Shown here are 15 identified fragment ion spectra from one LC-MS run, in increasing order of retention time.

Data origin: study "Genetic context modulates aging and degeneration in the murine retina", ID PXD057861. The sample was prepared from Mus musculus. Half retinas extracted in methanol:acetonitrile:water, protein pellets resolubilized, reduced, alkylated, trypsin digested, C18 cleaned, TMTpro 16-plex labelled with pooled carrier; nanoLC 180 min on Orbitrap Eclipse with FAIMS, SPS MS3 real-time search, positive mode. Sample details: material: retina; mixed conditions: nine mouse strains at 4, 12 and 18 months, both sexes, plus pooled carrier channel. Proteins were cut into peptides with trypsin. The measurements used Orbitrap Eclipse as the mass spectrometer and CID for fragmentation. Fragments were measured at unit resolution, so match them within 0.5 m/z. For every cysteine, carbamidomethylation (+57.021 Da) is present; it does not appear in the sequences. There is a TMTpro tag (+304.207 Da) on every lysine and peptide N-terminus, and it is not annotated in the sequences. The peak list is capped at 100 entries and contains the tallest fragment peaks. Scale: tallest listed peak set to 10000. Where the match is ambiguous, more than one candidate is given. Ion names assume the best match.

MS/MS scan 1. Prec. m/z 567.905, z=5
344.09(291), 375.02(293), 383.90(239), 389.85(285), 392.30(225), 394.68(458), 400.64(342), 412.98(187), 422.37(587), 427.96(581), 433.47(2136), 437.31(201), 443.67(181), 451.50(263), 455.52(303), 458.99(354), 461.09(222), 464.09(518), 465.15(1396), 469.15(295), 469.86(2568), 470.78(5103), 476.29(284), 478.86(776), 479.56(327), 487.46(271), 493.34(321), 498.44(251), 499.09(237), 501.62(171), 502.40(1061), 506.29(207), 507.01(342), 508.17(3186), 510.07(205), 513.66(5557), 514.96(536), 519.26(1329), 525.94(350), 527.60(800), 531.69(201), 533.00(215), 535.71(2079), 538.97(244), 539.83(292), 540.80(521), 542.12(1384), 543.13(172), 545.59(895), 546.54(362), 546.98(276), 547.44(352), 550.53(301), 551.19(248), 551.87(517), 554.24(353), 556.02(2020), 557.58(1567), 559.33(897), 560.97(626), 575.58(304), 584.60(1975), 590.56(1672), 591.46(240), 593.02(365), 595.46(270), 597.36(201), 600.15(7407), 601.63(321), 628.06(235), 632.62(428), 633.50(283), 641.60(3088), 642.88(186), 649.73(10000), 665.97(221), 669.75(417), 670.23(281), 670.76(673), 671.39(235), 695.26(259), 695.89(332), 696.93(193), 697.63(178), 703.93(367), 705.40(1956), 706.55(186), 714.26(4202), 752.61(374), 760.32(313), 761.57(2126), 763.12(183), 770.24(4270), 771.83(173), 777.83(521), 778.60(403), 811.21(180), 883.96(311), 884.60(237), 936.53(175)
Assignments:
* 649.73 = y8++
* 600.15 = y7++
* 770.24 = b9++
* 714.26 = y9++
* 641.60 = b7++
* 469.86 = b3++
* 433.47 = y8+++ or y1-H2O+
* 556.02 = b5++
* 584.60 = b6++
* 519.26 = y10+++
* 527.60 = b4++
* 392.30 = b1+
* 506.29 = b2+
Match: SNKN[Deamidated]GGNQEVEIAHCHK
How sure: 90%
Competing matches: -
Matched intensity: 43%; Measured neutral mass: 2834.489 Da

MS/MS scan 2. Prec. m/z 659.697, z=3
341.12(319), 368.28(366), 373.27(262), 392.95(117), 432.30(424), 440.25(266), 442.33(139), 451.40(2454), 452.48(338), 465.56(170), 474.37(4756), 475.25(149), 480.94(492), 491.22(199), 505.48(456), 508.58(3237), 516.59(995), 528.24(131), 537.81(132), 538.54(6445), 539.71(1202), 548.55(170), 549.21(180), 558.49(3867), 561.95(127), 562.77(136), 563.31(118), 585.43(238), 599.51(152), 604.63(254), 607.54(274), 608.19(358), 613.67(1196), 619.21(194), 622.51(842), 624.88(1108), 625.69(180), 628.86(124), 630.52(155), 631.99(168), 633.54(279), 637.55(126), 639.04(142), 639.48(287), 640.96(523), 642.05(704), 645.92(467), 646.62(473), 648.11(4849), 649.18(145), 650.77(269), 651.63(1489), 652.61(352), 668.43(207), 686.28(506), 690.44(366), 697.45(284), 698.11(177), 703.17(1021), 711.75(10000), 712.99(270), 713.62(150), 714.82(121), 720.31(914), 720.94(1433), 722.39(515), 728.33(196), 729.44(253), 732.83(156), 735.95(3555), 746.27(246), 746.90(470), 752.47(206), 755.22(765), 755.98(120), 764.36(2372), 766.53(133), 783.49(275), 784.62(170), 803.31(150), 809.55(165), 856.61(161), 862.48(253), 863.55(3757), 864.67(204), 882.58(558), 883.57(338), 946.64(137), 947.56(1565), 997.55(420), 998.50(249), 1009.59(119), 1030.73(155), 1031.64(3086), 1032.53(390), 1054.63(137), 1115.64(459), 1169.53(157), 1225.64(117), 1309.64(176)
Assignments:
* 711.75 = b11-H2O++
* 538.54 = y2+
* 451.40 = y1+
* 764.36 = b12++
* 651.63 = y3+
* 539.71 = y2+ isotope
* 613.67 = b9++
* 720.31 = b11++
* 882.58 = b5+
* 505.48 = b2+
* 997.55 = b6+
* 652.61 = y3+ isotope
* 883.57 = b5+ isotope
* 452.48 = y1+ isotope
* 633.54 = y3-H2O+
* 783.49 = b4+
* 998.50 = b6+ isotope
* 668.43 = b3+
* 752.47 = y4+
* 784.62 = b4+ isotope
Match: SLYDVDGNGTISK
How sure: 99%
Competing matches: -
Matched intensity: 37%; Measured neutral mass: 1976.069 Da

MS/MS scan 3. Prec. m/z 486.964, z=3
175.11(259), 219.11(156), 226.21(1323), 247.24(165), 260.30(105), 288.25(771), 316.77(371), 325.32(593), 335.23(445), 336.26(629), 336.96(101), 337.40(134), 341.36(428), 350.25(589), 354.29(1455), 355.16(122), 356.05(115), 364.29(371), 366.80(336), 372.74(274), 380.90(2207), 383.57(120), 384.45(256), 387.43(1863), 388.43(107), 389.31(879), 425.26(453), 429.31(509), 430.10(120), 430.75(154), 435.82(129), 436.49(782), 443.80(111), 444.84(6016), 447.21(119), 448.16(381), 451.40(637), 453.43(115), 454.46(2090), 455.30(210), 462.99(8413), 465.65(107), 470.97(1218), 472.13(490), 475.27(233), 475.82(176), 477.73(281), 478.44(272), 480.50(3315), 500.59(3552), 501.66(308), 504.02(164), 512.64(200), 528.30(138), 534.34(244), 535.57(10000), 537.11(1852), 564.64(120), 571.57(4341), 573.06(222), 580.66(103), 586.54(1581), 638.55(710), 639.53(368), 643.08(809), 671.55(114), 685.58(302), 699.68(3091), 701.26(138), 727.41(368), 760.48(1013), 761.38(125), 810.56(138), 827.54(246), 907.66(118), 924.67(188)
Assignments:
* 535.57 = b2+
* 462.99 = y8++
* 444.84 = b5++
* 571.57 = y5+
* 500.59 = y4+
* 480.50 = b6++
* 699.68 = y6+
* 380.90 = b4++
* 387.43 = y3+
* 537.11 = b7++
* 586.54 = b8++
* 760.48 = b4+
* 643.08 = b9++
* 436.49 = b1+
* 501.66 = y4+ isotope
* 512.64 = y9++
* 761.38 = b4+ isotope
* 388.43 = y3+ isotope
Match: MVPQQALVIR
How sure: 99%
Competing matches: -
Matched intensity: 70%; Measured neutral mass: 1457.870 Da

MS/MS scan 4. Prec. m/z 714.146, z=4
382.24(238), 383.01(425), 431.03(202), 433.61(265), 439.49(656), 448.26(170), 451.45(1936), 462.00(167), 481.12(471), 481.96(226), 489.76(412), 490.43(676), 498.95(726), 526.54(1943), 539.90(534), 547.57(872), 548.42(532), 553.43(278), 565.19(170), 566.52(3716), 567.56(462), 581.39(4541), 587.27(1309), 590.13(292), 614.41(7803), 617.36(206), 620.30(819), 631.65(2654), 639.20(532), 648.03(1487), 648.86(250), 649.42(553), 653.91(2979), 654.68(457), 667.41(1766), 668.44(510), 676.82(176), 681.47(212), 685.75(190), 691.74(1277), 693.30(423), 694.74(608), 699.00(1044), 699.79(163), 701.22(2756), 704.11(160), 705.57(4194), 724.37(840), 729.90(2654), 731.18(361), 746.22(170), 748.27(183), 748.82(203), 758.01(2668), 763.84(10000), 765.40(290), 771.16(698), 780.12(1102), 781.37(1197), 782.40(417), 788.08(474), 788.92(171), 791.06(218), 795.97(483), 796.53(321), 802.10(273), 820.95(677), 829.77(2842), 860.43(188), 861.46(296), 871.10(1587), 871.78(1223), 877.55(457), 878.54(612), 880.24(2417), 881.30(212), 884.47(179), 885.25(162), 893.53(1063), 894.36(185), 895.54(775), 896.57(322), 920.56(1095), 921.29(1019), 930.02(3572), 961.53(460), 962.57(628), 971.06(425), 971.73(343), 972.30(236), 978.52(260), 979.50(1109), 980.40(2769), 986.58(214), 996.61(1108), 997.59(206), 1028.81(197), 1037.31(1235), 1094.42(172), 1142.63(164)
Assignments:
* 581.39 = b2+
* 566.52 = y2+
* 930.02 = b14++
* 829.77 = b12++
* 980.40 = b15++
* 631.65 = b8++
* 729.90 = b10++
* 880.24 = b13++
* 526.54 = b6++
* 451.45 = y1+
* 667.41 = y3+
* 871.10 = b13-H2O++
* 1037.31 = b16++
* 781.37 = y4+
* 979.50 = y6-NH3+
* 996.61 = y6+
* 780.12 = b11++
* 920.56 = b14-H2O++
* 699.00 = y10++
* 895.54 = y5+
* 649.42 = y3-H2O+
* 668.44 = y3+ isotope
* 567.56 = y2+ isotope
* 782.40 = y4+ isotope
* 896.57 = y5+ isotope
* 553.43 = a2+
* 978.52 = y6-H2O+
* 997.59 = y6+ isotope
Match: IYFHGEPIPVTVTVTNNTDK
How sure: 99%
Competing matches: -
Matched intensity: 43%; Measured neutral mass: 2852.555 Da

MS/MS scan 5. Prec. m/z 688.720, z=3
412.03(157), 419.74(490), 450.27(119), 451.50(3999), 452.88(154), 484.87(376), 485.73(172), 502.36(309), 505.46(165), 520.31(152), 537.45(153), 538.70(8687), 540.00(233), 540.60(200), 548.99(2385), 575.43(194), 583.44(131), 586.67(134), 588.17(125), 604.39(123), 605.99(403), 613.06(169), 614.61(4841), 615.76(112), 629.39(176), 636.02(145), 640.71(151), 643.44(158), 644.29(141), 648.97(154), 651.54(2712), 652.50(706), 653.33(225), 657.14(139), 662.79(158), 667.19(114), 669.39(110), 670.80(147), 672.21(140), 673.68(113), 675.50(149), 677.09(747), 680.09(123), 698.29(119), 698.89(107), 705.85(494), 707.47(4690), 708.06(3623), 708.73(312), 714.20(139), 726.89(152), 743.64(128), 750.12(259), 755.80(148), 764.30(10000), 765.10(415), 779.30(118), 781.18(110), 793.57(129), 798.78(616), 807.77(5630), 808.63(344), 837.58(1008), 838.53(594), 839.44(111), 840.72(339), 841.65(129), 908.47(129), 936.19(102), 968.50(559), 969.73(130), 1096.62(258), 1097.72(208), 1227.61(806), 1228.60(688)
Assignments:
* 764.30 = b10++
* 538.70 = y2+
* 807.77 = b11++
* 614.61 = b8++
* 707.47 = b9++
* 451.50 = y1+
* 651.54 = y3+
* 548.99 = y6++ or b7++
* 837.58 = y4+
* 1227.61 = b8+
* 652.50 = y3+ isotope
* 1228.60 = b8+ isotope
* 838.53 = y4+ isotope
* 840.72 = b5+
* 841.65 = b5+ isotope
Match: SLSTFQQMWISK
How sure: 99%
Competing matches: -
Matched intensity: 75%; Measured neutral mass: 2063.138 Da

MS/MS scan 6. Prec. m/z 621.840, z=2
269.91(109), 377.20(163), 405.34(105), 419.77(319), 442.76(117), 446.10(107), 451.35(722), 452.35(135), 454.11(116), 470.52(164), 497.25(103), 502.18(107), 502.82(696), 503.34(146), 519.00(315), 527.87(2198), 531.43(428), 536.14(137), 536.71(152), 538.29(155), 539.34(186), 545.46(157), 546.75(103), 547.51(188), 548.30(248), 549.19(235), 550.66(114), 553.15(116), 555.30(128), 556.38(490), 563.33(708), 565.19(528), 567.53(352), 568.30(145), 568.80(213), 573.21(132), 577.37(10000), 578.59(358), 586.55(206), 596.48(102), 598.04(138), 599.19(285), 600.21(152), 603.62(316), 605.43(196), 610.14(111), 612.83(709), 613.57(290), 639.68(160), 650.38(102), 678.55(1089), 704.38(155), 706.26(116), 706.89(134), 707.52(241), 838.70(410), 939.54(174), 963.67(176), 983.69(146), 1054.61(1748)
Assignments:
* 1054.61 = b6+
* 678.55 = b3+
* 612.83 = parent-H2O++
* 838.70 = b4+
Match: FLICTDVA
How sure: 85%
Competing matches: -
Matched intensity: 14%; Measured neutral mass: 1241.665 Da

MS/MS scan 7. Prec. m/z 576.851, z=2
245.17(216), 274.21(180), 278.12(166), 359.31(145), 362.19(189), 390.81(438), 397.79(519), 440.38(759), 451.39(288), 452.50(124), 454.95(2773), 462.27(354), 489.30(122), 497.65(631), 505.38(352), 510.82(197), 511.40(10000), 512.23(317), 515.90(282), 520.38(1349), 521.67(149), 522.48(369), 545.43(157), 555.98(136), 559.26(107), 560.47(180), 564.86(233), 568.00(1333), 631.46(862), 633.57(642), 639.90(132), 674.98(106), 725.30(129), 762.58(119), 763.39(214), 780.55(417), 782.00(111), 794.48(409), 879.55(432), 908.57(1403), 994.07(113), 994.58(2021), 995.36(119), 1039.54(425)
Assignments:
* 908.57 = b6+
* 568.00 = parent-H2O++
* 631.46 = b4+
* 794.48 = b5+
* 505.38 = y4-NH3+
* 245.17 = y2+
* 359.31 = y3+
Match: LAAAYNLL
How sure: 85%
Competing matches: -
Matched intensity: 16%; Measured neutral mass: 1151.687 Da

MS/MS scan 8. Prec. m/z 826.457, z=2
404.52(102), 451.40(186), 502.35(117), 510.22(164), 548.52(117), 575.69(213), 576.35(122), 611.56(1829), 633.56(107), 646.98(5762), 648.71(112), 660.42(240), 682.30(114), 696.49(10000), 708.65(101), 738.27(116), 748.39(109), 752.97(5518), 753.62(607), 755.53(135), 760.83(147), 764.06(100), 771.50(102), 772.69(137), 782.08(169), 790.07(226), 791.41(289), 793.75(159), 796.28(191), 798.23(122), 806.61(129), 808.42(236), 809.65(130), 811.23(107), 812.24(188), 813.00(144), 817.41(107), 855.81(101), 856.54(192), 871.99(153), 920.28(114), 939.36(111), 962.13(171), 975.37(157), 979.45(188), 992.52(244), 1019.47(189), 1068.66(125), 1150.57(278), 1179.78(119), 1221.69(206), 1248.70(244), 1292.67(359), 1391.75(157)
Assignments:
* 611.56 = b10++
* 1292.67 = b11+
* 1150.57 = b9+
* 992.52 = y9+
* 1248.70 = y13+
* 660.42 = b5+
* 1221.69 = b10+
Match: VGAGAPVYMAAVLE
How sure: 90%
Competing matches: -
Matched intensity: 11%; Measured neutral mass: 1650.899 Da

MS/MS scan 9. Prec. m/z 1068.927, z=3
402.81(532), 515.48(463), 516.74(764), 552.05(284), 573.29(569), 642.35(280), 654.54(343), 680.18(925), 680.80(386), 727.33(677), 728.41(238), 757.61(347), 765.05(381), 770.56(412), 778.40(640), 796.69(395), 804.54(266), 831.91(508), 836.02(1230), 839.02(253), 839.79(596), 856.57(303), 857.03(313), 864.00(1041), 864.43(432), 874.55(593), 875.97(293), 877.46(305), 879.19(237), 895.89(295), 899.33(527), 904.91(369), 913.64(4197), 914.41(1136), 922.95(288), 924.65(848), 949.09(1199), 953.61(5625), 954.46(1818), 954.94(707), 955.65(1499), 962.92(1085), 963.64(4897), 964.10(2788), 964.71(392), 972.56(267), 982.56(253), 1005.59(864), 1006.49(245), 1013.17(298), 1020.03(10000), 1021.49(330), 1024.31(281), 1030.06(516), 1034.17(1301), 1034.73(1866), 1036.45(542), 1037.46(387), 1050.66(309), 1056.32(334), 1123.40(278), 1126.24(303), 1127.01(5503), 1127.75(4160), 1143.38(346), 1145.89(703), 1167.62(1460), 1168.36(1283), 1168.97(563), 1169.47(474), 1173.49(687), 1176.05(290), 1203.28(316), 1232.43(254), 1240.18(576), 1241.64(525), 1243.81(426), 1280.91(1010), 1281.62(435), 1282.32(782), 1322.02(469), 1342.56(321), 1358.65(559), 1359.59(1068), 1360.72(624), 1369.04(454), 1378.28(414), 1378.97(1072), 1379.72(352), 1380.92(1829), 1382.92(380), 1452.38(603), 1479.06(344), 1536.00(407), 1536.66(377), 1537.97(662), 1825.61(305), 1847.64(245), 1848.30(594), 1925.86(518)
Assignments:
* 1020.03 = b16++
* 953.61 = y5+
* 1127.01 = b18++
* 913.64 = b14++
* 954.46 = y5+ isotope
* 1167.62 = y7+
* 962.92 = b15++
* 864.00 = b13++
* 1280.91 = y8+
* 680.18 = b9++
* 1358.65 = b9+
* 1243.81 = b8+
* 1536.00 = y11+
* 1379.72 = y9+
* 1479.06 = y10+
* 1050.66 = y6-H2O+
* 856.57 = y4+
Match: FVDHIDLVDPVDGVVLVDPEYLK
How sure: 99%
Competing matches: -
Matched intensity: 39%; Measured neutral mass: 3203.759 Da

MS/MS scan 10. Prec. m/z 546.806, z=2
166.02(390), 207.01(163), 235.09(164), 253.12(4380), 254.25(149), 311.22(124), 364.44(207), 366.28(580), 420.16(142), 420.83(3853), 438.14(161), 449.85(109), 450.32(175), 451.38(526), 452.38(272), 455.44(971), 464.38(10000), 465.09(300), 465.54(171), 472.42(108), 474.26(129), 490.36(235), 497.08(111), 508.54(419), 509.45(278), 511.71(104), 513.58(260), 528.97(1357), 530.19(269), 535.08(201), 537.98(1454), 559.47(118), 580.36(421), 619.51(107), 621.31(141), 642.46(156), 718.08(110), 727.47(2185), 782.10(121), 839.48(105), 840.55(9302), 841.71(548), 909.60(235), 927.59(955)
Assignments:
* 840.55 = b5+
* 253.12 = y2+
* 727.47 = b4+
* 537.98 = parent-H2O++
* 927.59 = b6+
* 366.28 = y3+
* 841.71 = b5+ isotope
* 580.36 = b3+
* 166.02 = y1+
* 909.60 = b6-H2O+
Match: GFAFISF
How sure: 99%
Competing matches: -
Matched intensity: 48%; Measured neutral mass: 1091.597 Da

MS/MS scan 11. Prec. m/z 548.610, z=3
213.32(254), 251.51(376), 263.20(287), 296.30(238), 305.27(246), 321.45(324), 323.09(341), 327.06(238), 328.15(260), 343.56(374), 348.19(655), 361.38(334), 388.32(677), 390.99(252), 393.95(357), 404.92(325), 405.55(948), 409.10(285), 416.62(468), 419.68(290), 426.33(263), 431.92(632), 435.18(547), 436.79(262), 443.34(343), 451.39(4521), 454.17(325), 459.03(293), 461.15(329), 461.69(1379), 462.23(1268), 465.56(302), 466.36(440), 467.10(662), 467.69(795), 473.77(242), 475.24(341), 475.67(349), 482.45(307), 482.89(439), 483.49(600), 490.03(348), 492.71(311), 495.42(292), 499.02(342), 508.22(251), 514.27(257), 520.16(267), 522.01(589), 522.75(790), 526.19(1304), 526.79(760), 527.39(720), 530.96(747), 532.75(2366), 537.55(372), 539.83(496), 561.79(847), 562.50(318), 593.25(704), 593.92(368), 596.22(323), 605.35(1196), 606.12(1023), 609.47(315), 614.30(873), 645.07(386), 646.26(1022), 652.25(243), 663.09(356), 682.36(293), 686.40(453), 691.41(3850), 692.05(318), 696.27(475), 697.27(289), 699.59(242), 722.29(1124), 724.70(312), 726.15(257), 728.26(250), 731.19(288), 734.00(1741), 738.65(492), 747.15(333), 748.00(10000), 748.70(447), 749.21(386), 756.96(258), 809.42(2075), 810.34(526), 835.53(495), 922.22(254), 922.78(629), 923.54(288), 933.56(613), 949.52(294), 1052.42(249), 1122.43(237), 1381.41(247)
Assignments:
* 748.00 = b11++
* 691.41 = b10++
* 809.42 = b4+
* 461.69 = b5++
* 526.19 = b6++
* 605.35 = b8++
* 722.29 = y7+
* 405.55 = b4++
* 561.79 = b7++
* 593.25 = y6+
* 435.18 = y4+
* 810.34 = b4+ isotope
* 696.27 = b3+
* 263.20 = y2+
Match: FDEILEASDGIM
How sure: 90%
Competing matches: -
Matched intensity: 37%; Measured neutral mass: 1642.808 Da

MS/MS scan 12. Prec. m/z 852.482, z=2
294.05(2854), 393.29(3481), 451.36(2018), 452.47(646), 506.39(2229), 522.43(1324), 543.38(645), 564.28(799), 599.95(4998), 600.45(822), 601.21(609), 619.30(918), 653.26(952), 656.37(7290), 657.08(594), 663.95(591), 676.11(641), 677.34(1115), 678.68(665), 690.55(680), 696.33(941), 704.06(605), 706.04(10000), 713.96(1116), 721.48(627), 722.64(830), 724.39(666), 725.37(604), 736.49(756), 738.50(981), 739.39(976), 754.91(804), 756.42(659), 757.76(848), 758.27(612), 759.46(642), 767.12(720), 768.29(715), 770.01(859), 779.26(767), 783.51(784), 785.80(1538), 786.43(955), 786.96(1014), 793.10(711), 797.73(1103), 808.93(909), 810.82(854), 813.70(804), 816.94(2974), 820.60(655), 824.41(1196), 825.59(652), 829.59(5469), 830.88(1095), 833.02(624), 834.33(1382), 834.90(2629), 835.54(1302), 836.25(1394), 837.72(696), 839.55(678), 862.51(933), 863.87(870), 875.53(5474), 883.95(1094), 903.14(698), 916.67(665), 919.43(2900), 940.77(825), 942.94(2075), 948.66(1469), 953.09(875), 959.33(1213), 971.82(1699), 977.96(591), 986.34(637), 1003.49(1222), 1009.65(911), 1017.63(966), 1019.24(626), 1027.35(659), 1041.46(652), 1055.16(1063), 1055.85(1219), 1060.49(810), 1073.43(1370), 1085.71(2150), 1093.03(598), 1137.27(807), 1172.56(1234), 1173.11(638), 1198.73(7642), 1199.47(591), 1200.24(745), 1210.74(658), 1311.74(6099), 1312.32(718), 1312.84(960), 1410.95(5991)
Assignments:
* 1198.73 = b8+
* 1311.74 = b9+
* 1410.95 = b10+
* 875.53 = b5+
* 829.59 = y7+
* 393.29 = y3+
* 294.05 = y2+
* 506.39 = y4+
* 1085.71 = b7+
* 619.30 = y5+
Match: LTDQLPLIIVCD
How sure: 99%
Competing matches: -
Matched intensity: 29%; Measured neutral mass: 1702.949 Da

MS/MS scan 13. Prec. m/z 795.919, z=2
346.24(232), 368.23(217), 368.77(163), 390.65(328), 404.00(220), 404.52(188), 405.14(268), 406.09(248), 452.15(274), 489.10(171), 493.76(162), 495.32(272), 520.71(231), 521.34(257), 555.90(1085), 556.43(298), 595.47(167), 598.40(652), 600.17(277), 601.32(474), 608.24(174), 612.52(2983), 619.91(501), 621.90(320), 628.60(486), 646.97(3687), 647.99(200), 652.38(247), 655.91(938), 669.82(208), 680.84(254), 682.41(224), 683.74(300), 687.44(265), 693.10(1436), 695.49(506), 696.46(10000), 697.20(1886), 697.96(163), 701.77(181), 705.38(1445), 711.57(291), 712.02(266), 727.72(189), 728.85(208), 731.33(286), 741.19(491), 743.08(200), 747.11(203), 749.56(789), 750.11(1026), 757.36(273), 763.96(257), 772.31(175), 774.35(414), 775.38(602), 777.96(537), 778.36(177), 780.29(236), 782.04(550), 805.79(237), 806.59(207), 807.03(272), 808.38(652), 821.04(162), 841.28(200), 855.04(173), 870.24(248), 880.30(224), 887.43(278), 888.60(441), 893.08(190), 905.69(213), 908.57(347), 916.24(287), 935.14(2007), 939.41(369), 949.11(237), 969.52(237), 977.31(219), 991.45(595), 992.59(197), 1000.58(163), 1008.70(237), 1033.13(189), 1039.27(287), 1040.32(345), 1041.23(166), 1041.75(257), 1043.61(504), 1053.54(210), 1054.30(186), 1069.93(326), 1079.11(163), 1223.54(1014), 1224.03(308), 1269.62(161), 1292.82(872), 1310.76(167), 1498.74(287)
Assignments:
* 1223.54 = b8+
* 1292.82 = b9-H2O+
* 808.38 = b4+
* 939.41 = b5+
* 452.15 = b1+
* 652.38 = y6+
* 969.52 = y8+
* 368.23 = y3+
* 1053.54 = b6+
Match: FVAWMNGLSVY
How sure: 90%
Competing matches: -
Matched intensity: 8%; Measured neutral mass: 1589.823 Da

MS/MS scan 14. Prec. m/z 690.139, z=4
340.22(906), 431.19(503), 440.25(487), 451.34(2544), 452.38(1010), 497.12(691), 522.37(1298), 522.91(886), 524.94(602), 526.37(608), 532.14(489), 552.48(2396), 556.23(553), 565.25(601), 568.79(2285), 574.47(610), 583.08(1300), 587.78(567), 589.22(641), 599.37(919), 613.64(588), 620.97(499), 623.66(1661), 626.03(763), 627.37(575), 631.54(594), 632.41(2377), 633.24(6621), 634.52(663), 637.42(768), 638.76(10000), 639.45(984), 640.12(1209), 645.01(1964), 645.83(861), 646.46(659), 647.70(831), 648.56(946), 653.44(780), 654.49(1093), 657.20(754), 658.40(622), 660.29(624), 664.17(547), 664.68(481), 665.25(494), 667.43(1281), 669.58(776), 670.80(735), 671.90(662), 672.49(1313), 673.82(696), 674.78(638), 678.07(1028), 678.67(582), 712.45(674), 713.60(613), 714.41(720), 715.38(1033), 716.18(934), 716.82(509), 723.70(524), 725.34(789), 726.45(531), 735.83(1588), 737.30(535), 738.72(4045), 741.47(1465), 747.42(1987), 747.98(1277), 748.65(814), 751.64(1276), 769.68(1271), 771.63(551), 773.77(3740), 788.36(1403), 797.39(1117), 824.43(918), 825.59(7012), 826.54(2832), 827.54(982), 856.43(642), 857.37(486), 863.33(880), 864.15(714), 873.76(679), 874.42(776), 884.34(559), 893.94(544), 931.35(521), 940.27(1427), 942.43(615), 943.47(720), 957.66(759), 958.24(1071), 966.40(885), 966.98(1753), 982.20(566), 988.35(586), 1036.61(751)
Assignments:
* 825.59 = b4+
* 738.72 = y10-H2O++
* 451.34 = y1+
* 552.48 = y2+
* 747.42 = y10++
* 966.98 = y14++
* 623.66 = y3+
* 751.64 = y4+
* 797.39 = y11++
* 654.49 = y9++
* 452.38 = y1+ isotope
* 599.37 = b2+
* 1036.61 = b6+
* 712.45 = b3+
Match: YMLLPNQVWDSIIQQATK selected as M+1
How sure: 99%
Competing matches: -
Matched intensity: 24%; Measured neutral mass: 2756.527 Da (M+1 peak)

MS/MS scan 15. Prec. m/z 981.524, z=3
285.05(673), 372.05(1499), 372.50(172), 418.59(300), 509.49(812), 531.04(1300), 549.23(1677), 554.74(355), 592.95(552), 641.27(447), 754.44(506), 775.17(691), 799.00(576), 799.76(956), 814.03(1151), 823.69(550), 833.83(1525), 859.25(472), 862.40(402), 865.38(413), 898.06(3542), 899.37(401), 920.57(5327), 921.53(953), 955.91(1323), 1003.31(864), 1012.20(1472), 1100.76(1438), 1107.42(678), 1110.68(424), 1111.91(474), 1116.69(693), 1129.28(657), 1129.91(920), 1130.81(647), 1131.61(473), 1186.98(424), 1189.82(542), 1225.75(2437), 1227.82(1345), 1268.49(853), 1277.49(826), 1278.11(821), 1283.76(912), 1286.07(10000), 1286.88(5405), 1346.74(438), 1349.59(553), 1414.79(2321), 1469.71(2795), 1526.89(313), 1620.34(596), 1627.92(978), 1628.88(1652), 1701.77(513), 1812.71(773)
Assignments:
* 1286.07 = b22++
* 920.57 = y8+
* 898.06 = b15-H2O++
* 1469.71 = b11+
* 1225.75 = b9+
* 833.83 = b14-H2O++
* 372.05 = y3+
* 1012.20 = b17++
* 955.91 = b16++
* 1627.92 = b13+
* 921.53 = y8+ isotope
* 1003.31 = b17-H2O++
* 1277.49 = b22-H2O++
* 823.69 = y7+
* 1110.68 = b8+
* 865.38 = b6-H2O+
* 1526.89 = b12+
Match: LSSSFGNLDPFGTGQPLPPLQIPQQ
How sure: 90%
Competing matches: -
Matched intensity: 50%; Measured neutral mass: 2941.550 Da